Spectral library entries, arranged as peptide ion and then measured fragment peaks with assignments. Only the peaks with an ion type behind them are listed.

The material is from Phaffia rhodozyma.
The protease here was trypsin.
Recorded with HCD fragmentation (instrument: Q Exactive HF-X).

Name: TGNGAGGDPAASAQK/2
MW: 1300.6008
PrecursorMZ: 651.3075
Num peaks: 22
129.102 12 y1-18
147.113 9 y1
159.076 23 b2
172.072 11 internal GN
255.109 19 b3-18
258.145 8 y2-17
273.119 9 b3
275.171 8 y2
312.130 9 b4-18
330.141 13 b4
346.208 11 y3
383.167 9 b5-18
384.151 19 b5-17
401.178 8 b5
433.240 22 y4
504.279 14 y5
672.367 100 y7
787.391 11 y8
844.415 23 y9
901.437 81 y10
972.472 15 y11
1029.496 23 y12
Match probability: 99%

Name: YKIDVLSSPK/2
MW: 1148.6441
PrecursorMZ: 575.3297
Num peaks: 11
129.102 97 y1-18
136.076 100 immonium Y
147.113 8 y1
244.166 21 y2
292.165 23 b2
331.197 8 y3
405.250 9 b3
493.798 21 y9^2
630.384 11 y6
745.409 30 y7
858.493 66 y8
Match probability: 99%

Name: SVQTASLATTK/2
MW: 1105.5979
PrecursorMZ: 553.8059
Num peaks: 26
129.102 3 y1-18
147.113 7 y1
159.113 100 a2
187.108 31 b2
202.118 3 internal QT-28
212.103 6 internal QT-18
228.134 3 internal VQ
230.113 7 internal QT
230.150 2 y2-18
248.160 11 y2
315.166 9 b3
349.208 18 y3
398.203 2 b4-18
402.232 3 y4-18
416.215 2 b4
420.245 22 y4
451.750 49 y9-18^2
533.328 11 y5
602.352 3 y6-18
620.361 27 y6
691.398 26 y7
774.438 4 y8-18
792.445 40 y8
902.493 7 y9-18
903.480 18 y9-17
920.503 25 y9
Match probability: 99%

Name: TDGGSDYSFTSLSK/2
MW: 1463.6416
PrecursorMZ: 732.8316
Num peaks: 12
120.081 100 immonium F
129.102 56 y1-18
136.076 24 immonium Y
147.113 45 y1
189.087 39 a2
217.082 58 b2
234.145 37 y2
535.308 26 y5
769.408 54 y7
932.469 29 y8
1047.496 32 y9
1248.572 40 y12
Match probability: 99%